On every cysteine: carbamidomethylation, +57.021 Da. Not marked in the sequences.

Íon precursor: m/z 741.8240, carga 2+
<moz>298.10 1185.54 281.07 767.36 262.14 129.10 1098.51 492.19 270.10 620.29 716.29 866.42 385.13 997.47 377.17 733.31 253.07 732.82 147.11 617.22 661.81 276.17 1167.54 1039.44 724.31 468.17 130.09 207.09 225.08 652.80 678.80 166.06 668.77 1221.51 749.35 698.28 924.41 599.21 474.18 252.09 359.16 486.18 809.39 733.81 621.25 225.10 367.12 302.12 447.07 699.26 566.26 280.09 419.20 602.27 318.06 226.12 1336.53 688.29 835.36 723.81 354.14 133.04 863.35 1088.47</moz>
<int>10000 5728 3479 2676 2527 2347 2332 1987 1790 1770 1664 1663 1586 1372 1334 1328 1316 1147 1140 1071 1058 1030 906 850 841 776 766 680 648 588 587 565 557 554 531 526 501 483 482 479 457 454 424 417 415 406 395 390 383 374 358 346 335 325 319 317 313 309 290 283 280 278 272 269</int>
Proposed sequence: CHSTMVFKDDDK
Estimated probability: 99%
Molecular formula: C61H95N17O22S2 | Calculated mass: 1481.6279 Da | Precursor error: +3.7 ppm | Backbone bonds with an ion: 11 of 11
Annotation: b2 298.10, y10 1185.54, y6 767.36, y2 262.14, y1-H2O 129.10, y9 1098.51, y4 492.19, a2 270.10, y5 620.29, b6 716.29, y7 866.42, b3 385.13, y8 997.47, y3 377.17, precursor-NH3++ 733.31, precursor-H2O++ 732.82, y1 147.11, b5 617.22, y11++ 661.81, internal FK 276.17, y10-H2O 1167.54, b4-H2O 468.17, y1-NH3 130.09, internal HS-H2O 207.09, y11-H2O++ 652.80, b11++ 668.77, b10 1221.51, y6-H2O 749.35, b6-H2O 698.28, b5-H2O 599.21, y4-H2O 474.18, y3-H2O 359.16, b4 486.18, internal HS 225.10, b3-H2O 367.12, b2-H2O 280.09, internal STMV 419.20, y5-H2O 602.27, b11 1336.53, a6 688.29, a7 835.36, a1 133.04, b7 863.35, b9-H2O 1088.47

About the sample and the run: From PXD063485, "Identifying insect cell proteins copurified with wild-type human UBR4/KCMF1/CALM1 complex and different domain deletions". The biological material was derived from Trichoplusia ni. The sample: strain: High Five cells; material: purified recombinant human UBR4/KCMF1/CALM1 complex with copurified insect proteins; extract: HisTrap affinity and size-exclusion purification. Proteins were proteolysed with trypsin. Fragmentation: HCD; instrument: Orbitrap Exploris 480.